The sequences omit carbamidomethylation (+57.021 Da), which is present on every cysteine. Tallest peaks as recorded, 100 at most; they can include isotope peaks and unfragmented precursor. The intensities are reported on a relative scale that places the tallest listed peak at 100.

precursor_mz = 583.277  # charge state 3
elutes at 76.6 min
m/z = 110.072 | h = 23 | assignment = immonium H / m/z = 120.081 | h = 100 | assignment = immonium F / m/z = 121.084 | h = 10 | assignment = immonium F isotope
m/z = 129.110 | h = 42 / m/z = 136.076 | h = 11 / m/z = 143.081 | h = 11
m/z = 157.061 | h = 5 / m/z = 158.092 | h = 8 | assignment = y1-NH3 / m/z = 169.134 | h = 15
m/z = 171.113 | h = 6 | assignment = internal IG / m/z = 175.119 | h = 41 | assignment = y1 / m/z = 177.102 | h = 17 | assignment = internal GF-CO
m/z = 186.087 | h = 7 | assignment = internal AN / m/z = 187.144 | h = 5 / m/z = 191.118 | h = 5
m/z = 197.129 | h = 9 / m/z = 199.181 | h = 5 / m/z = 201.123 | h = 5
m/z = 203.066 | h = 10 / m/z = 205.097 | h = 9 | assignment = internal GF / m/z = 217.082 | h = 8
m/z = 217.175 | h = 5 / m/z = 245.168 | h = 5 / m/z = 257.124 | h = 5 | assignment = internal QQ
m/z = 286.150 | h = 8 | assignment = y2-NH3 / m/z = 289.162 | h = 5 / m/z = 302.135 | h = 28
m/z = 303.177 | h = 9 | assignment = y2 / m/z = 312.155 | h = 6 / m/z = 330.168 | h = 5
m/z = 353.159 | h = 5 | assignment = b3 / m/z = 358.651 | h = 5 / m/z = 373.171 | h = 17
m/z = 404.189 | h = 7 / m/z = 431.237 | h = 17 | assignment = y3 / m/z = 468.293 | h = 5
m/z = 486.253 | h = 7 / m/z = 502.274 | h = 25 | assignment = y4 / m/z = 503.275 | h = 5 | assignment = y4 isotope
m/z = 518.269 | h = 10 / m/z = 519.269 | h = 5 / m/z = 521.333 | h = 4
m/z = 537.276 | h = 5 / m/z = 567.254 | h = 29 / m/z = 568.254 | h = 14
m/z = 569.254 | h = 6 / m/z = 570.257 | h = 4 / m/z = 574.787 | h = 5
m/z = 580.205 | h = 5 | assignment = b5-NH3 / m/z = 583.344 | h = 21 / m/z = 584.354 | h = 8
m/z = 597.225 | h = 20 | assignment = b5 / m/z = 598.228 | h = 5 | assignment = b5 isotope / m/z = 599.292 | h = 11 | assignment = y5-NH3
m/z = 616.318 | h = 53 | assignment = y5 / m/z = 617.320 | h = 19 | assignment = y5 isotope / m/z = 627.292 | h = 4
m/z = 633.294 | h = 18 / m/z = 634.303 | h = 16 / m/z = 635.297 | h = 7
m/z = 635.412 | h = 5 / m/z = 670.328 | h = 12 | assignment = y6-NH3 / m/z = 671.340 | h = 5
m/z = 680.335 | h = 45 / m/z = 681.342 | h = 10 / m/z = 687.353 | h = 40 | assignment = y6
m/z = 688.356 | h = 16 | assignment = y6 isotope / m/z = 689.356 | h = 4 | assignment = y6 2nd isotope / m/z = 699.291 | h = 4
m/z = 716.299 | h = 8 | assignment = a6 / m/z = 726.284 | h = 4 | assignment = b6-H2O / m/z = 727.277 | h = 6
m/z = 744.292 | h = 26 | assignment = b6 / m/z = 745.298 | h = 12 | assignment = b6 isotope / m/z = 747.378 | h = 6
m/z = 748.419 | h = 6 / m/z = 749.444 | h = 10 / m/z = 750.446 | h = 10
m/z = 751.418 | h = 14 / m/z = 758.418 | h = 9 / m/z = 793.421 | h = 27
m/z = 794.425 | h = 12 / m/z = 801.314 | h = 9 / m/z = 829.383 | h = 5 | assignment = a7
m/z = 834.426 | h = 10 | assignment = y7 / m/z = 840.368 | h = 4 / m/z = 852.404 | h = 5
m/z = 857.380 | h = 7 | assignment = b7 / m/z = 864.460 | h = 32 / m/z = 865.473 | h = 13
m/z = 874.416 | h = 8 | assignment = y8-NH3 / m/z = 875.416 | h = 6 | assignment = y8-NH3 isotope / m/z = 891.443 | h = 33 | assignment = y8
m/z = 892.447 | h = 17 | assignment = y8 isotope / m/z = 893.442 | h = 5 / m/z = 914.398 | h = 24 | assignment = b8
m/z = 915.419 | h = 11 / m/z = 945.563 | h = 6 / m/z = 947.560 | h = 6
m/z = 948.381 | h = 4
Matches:
#1 TNHEDFIGFANAQQR (99%)
Modifications: none
Chemical formula: C75H110N24O25
Share of listed intensity explained: 50%
Bonds covered: 11 of 14
Specificity: one end was not made by the enzyme

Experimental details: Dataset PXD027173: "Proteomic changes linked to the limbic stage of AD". Sampled organism(s): Homo sapiens. Conditions of this sample: material: brain tissue, entorhinal cortex; clinical group: Alzheimer's disease (Braak stage III-IV); extract: NAS-d3 chemical acetylation, unenriched peptides (global proteome and acetylome). The proteins had been digested by trypsin. The peptide ions were fragmented by HCD; the mass spectrometer was Q Exactive HF.